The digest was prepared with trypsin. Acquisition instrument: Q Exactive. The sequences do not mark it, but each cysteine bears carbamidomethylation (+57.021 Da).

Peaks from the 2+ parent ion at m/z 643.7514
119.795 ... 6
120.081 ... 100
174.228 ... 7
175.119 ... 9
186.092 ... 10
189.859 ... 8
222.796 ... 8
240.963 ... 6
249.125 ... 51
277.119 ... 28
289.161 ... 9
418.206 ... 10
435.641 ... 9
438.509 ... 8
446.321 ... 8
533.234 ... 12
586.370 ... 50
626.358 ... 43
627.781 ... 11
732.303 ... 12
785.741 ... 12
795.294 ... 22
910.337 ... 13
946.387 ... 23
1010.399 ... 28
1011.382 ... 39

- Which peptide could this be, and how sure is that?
  FETNDM(ox)DENR
Reliability: confident, 99%
Other contenders: none close

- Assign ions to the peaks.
  175.12 y1 | 289.16 y2 | 418.21 y3 | 533.23 y4 | 795.29 y6 | 1010.40 y8 | 277.12 b2 | 946.39 y8-CH4SO | 249.13 a2 | 120.08 imm F